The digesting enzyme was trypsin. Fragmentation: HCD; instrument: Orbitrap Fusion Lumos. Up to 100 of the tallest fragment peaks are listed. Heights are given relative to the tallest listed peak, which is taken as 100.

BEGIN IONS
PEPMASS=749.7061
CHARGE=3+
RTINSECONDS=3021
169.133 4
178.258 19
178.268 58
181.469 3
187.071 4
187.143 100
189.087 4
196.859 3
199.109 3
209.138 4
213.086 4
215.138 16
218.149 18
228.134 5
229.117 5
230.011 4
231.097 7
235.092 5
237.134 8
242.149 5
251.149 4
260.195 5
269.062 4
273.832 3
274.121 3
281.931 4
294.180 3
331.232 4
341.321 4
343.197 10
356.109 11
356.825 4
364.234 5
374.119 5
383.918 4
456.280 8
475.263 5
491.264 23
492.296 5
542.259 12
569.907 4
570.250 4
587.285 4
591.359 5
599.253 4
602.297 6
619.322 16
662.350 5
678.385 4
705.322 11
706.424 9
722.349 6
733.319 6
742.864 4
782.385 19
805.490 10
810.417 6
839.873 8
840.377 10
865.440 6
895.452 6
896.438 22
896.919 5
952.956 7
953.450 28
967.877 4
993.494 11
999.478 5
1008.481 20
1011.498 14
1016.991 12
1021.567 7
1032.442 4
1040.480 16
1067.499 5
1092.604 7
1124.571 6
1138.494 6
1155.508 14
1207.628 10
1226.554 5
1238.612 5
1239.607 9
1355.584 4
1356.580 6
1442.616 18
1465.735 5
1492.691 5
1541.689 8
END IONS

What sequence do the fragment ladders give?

The precursor at m/z 749.7061, charge 3+, has a neutral mass of 2246.096 Da.

y ions: C-terminus first, starting mass water plus a proton (19.018):
y2 218.149: +199.131 = a gap (could be A + K, in either order)
y3 331.232: +113.083 = L/I
y4 491.264: +160.032 = C(+57.02)
y5 619.322: +128.058 = Q
y6 782.385: +163.063 = Y
y8 953.450: +171.065 = a gap (could be G + N, in either order)
y9 1040.480: +87.030 = S
y10 1155.508: +115.028 = D
y11 1226.554: +71.046 = A
y12 1355.584: +129.030 = E
y13 1442.616: +87.032 = S
y14 1541.689: +99.073 = V
Last y ion to whole peptide (MH+): 705.41 = a gap, left open

b series read N-terminus first; origin at a proton (1.007):
b2 215.138: +214.131 = a gap (could be L/I + T, in either order)
b3 343.197: +128.059 = Q
b4 456.280: +113.083 = L/I
b6 706.424: +250.144 = a gap (could be H + L/I, in either order)
b7 805.490: +99.066 = V
b9 1021.567: +216.077 = a gap (could be D + T, or E + S, in either order)
b10 1092.604: +71.037 = A
b11 1207.628: +115.024 = D
b? 1465.735: +258.107 = a gap, left open

That gives <gap 214.131>QL<gap 250.144>VSEADS<gap 171.065>YQC(+57.02)L<gap 199.131>; these steps do not settle the rest. L stands for leucine or isoleucine, which have the same mass.

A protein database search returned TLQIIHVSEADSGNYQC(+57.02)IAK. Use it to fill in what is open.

214.131 Da is TL, whose residues add up to 214.132.
250.144 Da is IH, whose residues add up to 250.143.
171.065 Da is GN, whose residues add up to 171.064.
199.131 Da is AK, whose residues add up to 199.132.
Peptide mass: 2246.100 Da (calculated).

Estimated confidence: firm
What each peak is: 187.071 = int. AD | 187.143 = a2+ | 209.138 = int. HV-CO | 215.138 = b2+ | 218.149 = y2+ | 237.134 = int. HV | 242.149 = int. LQ | 251.149 = int. IH | 274.121 = int. C(+57.02)I | 331.232 = y3+ | 343.197 = b3+ | 364.234 = int. IIH | 456.280 = b4+ | 491.264 = y4+ | 492.296 = int. QIIH | 602.297 = y5-NH3+ | 619.322 = y5+ | 706.424 = b6+ | 782.385 = y6+ | 805.490 = b7+ | 839.873 = y15++ | 840.377 = y15++ M+1 | 952.956 = y17++ | 953.450 = y8+ | 1008.481 = y18-NH3++ | 1016.991 = y18++ | 1021.567 = b9+ | 1040.480 = y9+ | 1092.604 = b10+ | 1155.508 = y10+ | 1207.628 = b11+ | 1226.554 = y11+ | 1355.584 = y12+ | 1356.580 = y12+ M+1 | 1442.616 = y13+ | 1465.735 = b14+ | 1541.689 = y14+